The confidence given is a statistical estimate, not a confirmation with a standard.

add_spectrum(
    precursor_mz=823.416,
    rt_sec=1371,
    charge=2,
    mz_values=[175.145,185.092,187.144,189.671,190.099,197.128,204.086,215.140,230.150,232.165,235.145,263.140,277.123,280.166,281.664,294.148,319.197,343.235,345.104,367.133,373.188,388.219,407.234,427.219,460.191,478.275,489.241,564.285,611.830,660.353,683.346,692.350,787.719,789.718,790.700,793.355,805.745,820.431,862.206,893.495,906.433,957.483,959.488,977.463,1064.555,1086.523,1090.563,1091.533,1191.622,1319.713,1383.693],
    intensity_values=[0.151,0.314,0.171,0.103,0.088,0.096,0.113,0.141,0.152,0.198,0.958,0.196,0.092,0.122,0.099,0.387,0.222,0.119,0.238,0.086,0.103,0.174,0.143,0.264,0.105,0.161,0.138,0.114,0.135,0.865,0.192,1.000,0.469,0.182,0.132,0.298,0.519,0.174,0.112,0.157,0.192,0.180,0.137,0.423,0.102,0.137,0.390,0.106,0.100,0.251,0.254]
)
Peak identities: 230.15 -> y2-CH4SO, 235.15 -> a2, 263.14 -> b2, 277.12 -> y2-NH3, 294.15 -> y2, 343.24 -> y3-CH4SO, 367.13 -> internal HND, 407.23 -> y3, 427.22 -> internal PSLE, 478.28 -> y4, 660.35 -> y12-CH4SO++, 683.35 -> y12-H2O++, 692.35 -> y12++, 820.43 -> y7, 957.48 -> y8, 1086.52 -> y9, 1383.69 -> y12
Possible sequences: {"YVPSLEHNDIALM(+15.99)K": "99%"}
Chemical formula: C73H116N18O23S; Intensity explained: 46%; Bond coverage: 7 of 13; From protein: Acrosin (ACR, M3XRX2); Measured neutral mass: 1644.817 Da; Residues the ladder does not order: Y1-V2, P3-L5, N8-I10, M13-K14

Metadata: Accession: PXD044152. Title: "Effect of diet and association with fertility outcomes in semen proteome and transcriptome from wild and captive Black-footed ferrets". This sample is of Mustela nigripes origin. Sample conditions: material: semen (pooled by diet group); method: C18 nanoLC 60 min, Orbitrap Exploris 480, data-dependent acquisition. Digestion: trypsin.